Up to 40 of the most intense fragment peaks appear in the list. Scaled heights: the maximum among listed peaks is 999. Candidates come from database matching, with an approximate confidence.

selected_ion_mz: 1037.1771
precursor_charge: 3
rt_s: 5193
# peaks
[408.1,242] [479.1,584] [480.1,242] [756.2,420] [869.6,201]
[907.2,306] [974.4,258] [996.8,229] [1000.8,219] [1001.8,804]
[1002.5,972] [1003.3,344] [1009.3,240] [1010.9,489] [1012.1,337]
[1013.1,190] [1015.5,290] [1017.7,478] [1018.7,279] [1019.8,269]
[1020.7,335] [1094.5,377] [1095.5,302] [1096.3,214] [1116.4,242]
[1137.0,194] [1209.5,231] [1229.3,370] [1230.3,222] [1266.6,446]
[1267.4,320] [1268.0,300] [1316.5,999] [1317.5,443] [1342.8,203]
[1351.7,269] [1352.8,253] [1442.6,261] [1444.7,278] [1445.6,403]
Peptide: (+57.02)-TEDSGLQTQVIAAATQC(+57.02)ALSTSQLVAC(+57.02)TK
Estimated probability: 0.35
Peak identities:
408.1 → y3
479.1 → y4
1094.5 → y10
1116.4 → b10
1229.3 → b11
1442.6 → b14
1266.6 → b24++
1316.5 → b25++
1351.7 → b26++
1137.0 → b22-H2O++
1342.8 → b26-H2O++
480.1 → y4 isotope
1095.5 → y10 isotope
1230.3 → b11 isotope

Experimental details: Protease: trypsin. The fragments were produced by CID. The fragment scans are low resolution (about ±0.5 m/z).